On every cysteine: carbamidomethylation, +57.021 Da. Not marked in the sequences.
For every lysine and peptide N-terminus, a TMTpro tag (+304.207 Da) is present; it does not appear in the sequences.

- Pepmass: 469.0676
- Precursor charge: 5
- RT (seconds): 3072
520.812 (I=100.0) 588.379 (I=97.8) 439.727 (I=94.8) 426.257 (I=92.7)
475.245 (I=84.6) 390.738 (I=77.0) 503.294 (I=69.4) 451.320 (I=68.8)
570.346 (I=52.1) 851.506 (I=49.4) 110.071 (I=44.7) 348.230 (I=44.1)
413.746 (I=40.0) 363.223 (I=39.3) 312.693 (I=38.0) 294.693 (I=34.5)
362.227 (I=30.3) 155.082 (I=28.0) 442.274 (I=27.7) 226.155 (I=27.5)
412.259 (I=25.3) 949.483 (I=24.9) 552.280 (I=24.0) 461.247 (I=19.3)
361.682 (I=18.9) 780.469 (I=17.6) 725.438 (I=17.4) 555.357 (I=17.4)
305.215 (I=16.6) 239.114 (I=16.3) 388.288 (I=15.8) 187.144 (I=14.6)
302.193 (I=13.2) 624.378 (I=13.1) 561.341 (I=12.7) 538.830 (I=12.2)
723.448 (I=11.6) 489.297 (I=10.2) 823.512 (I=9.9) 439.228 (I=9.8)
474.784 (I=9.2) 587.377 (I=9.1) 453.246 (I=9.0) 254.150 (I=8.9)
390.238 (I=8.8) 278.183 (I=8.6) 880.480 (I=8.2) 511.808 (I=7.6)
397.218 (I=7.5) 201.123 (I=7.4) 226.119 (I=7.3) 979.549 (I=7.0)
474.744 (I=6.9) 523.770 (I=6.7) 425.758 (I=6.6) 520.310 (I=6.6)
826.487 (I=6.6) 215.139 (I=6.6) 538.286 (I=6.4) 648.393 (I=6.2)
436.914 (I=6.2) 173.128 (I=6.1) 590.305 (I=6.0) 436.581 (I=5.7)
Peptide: HLS[+79.9663]VGAPGVVTITHHK
Certainty: 99%
Alternative assignments: -
Modified residues: phosphorylation on S3; Formula: C90[13C]14H172N25[15N]4O29P; Calculated monoisotopic mass: 2340.2964 Da; Share of listed intensity explained: 83%; Measured neutral mass: 2340.302 Da
Assigned peaks: 520.812 = y6²⁺ | 588.379 = y2 | 439.727 = b5²⁺ | 426.257 = b6-H3PO4²⁺ | 475.245 = b6²⁺ | 390.738 = b5-H3PO4²⁺ | 503.294 = b8-H3PO4²⁺ | 451.320 = y1 | 570.346 = y7²⁺ | 851.506 = b6-H3PO4 | 110.071 = immonium H | 413.746 = y4²⁺ | 363.223 = y3²⁺ | 312.693 = b3-H3PO4²⁺ | 294.693 = y2²⁺ | 362.227 = b4-H3PO4²⁺ | 155.082 = PG internal | 442.274 = b1 | 949.483 = b6 | 552.280 = b8²⁺ | 361.682 = b3²⁺ | 780.469 = b5-H3PO4 | 725.438 = y3 | 555.357 = b2 | 305.215 = whole tag | 239.114 = TH internal | 187.144 = TI-CO internal | 624.378 = b3-H3PO4 | 561.341 = y7-H2O²⁺ | 723.448 = b4-H3PO4 | 474.784 = b7-H3PO4²⁺ | 453.246 = TITH internal | 254.150 = PGV internal | 278.183 = b2²⁺ | 511.808 = y6-H2O²⁺ | 201.123 = VT internal | 226.119 = GAP internal | 523.770 = b7²⁺ | 826.487 = y4 | 215.139 = TI internal | 648.393 = y9²⁺ | 173.128 = VT-CO internal

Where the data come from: Organism(s): Homo sapiens. Recorded for this sample: strain: HEC-50B; material: cells; time: 12 days culture; extract: phosphopeptides (Fe-NTA enrichment); mixed conditions: wild type and MAPK14 knockout, 2D monolayer and 3D spheroid; fraction: 3. Cleavage enzyme: trypsin. Tandem mass spectra were obtained on Orbitrap Exploris 480 by means of HCD fragmentation.